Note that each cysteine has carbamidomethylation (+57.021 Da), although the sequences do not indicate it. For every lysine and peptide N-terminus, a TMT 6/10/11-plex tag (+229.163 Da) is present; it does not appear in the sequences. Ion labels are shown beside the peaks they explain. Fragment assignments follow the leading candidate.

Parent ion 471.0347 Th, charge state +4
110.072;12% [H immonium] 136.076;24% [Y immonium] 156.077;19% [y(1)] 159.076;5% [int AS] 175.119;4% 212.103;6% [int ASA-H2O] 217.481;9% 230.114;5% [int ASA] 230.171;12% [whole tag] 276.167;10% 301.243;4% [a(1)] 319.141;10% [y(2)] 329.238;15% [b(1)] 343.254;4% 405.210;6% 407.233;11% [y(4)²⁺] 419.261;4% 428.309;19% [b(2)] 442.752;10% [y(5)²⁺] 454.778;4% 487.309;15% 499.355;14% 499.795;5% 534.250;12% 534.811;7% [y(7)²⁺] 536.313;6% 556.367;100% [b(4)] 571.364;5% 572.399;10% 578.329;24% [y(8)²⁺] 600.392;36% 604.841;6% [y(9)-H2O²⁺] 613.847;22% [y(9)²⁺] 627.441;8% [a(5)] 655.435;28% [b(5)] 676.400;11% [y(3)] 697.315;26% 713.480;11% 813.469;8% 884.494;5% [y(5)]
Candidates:
#1 VVAGVASALAHKYH [confident]
Formula: C81[13C]8H143N21[15N]2O21; Calculated mass: 1880.1038 Da; Precursor mass error: +3.1 ppm; Explained intensity: 66%; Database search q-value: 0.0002; Order taken from the database: A3-G4, A8-L9
Further peaks fit a co-eluting peptide: ISGLIYEETR (3+, m/z 470.60): 175.12 = y(1) | 276.17 = y(2) | 405.21 = y(3) | 487.31 = b(3) | 534.25 = y(4) | 600.39 = b(4) | 697.32 = y(5) | 713.48 = b(5)

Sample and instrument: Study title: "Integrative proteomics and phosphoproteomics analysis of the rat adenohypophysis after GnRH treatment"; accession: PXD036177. The sample was prepared from Rattus norvegicus. Adenohypophysis lysed in 8 M urea, reduced, alkylated, trypsin digested, TMT labelled, high-pH reverse-phase fractionated, IMAC phosphopeptide enrichment; EASY-nLC 1200 nanoLC coupled to Q Exactive HF-X, DDA, MaxQuant. Recorded for this sample: material: adenohypophysis; multiplexed conditions: negative control and GnRH (gonadorelin) treated. Protein digestion was performed with trypsin. The spectra were recorded with HCD fragmentation.